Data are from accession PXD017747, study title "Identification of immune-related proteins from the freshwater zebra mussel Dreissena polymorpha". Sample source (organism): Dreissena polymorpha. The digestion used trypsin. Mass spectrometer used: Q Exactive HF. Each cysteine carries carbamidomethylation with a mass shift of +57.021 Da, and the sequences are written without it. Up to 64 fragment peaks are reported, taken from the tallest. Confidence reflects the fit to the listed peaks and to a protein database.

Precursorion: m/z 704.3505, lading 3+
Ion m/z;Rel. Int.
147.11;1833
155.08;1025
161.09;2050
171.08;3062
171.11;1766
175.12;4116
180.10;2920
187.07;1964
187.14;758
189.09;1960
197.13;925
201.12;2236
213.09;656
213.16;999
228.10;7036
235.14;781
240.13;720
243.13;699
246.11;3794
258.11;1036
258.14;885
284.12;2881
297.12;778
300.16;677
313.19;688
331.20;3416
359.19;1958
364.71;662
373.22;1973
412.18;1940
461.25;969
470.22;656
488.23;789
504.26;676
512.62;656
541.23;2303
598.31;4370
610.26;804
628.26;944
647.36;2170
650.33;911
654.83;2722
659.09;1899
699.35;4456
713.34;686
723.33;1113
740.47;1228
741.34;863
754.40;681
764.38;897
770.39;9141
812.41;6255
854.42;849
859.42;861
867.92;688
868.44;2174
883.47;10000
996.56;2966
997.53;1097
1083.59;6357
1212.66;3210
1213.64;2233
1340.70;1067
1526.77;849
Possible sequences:
- TSGLEPGEQESIIATHNTAR	firm
Mods: none; Intensity explained: 71%; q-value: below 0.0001; Organism: Dreissena polymorpha; Observed mass: 2110.030 Da
Matched peaks: 155.08 (int. PG), 161.09 (a2), 171.08 (b2-H2O), 171.11 (int. GL), 175.12 (y1), 187.07 (int. GE), 189.09 (b2), 201.12 (int. SI), 228.10 (b3-H2O), 240.13 (int. SGL-H2O), 243.13 (int. LE), 246.11 (b3), 258.11 (int. EQ), 258.14 (int. SGL), 284.12 (int. EPG), 300.16 (int. GLE), 331.20 (a4), 359.19 (b4), 412.18 (int. PGEQ), 461.25 (y4), 470.22 (b5-H2O), 488.23 (b5), 541.23 (int. PGEQE), 598.31 (y5), 628.26 (int. PGEQES), 699.35 (y6), 770.39 (y7), 812.41 (y15++), 867.92 (y16-H2O++), 883.47 (y8), 996.56 (y9), 1083.59 (y10), 1340.70 (y12), 1526.77 (y14)